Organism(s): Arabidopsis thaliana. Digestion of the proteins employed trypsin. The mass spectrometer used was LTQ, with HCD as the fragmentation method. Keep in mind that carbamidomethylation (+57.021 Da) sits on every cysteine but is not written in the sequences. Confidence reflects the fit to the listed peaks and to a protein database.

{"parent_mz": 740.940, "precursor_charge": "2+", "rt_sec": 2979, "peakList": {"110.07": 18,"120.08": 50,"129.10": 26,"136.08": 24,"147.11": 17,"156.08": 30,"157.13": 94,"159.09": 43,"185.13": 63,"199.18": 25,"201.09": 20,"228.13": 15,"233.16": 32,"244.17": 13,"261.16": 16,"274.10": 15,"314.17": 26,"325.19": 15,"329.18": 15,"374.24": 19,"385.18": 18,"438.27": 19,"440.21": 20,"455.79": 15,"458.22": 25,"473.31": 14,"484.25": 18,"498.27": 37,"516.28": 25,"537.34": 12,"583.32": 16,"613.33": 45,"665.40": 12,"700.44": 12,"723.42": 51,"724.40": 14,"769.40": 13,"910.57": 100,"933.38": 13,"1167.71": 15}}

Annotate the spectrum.
- 910.57: y8
- 157.13: a2
- 185.13: b2
- 129.10: y1-H2O
- 314.17: b3
- 458.22: b5
- 440.21: b5-H2O
- 374.24: y3
- 438.27: int(LPIN)
- 147.11: y1
- 455.79: y8^2+
- 1167.71: y11
- 274.10: int(ESG)
- 325.19: int(PIN)
- 473.31: y4
- 665.40: int(PINLVQ)
- 700.44: y6
- 537.34: int(PINLV)

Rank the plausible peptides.
AIESGLPINLVQVK [confident]

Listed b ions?
b2, b3 and b5.